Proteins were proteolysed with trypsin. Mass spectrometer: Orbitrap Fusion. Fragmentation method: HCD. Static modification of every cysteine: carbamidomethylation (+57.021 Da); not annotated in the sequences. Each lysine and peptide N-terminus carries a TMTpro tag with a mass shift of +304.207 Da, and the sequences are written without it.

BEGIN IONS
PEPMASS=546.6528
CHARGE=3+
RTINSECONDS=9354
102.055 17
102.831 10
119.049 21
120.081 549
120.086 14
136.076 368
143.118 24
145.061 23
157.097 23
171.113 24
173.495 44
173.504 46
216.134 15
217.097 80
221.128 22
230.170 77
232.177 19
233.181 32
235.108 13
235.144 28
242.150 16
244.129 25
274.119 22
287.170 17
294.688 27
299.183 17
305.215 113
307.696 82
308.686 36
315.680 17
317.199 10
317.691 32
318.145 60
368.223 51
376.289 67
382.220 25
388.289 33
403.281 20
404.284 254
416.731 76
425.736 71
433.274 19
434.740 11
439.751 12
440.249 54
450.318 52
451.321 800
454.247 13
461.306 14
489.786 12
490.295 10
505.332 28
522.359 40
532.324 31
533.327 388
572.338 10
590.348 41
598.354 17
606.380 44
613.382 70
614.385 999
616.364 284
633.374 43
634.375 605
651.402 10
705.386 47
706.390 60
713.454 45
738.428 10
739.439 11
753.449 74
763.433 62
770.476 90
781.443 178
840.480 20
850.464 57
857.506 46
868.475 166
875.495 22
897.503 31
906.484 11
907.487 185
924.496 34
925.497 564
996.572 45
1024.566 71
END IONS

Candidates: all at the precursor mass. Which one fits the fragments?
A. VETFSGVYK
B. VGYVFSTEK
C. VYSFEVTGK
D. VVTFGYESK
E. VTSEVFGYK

Candidate A: VETFSGVYK.

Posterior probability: 99%
Fragment ions:
* 614.385 = y2
* 451.321 = y1
* 634.375 = b3
* 925.497 = b6
* 120.081 = imm(F)
* 533.327 = b2
* 136.076 = imm(Y)
* 616.364 = b3-H2O
* 404.284 = b1
* 907.487 = b6-H2O
* 781.443 = b4
* 868.475 = b5
* 305.215 = intact tag
* 770.476 = y4
* 307.696 = y2^2
* 217.097 = FS-H2O internal
* 753.449 = y4-NH3
* 1024.566 = b7
* 376.289 = a1
* 763.433 = b4-H2O
* 850.464 = b5-H2O
* 857.506 = y5
* 713.454 = y3
* 996.572 = a7
* 606.380 = a3
* 897.503 = a6
* 505.332 = a2
* 244.129 = SGV internal
* 157.097 = GV internal
* 145.061 = SG internal
* 840.480 = y5-NH3
* 102.055 = imm(E)
* 299.183 = y2-NH3^2
* 235.108 = FS internal
Probable second peptide in the scan: GAGTGGLGLAVEGPSEAK, charge 4, m/z 545.56; its peaks: b2 433.274, b3 490.295, y2 522.359, y3 651.402, b6 705.386, b8 875.495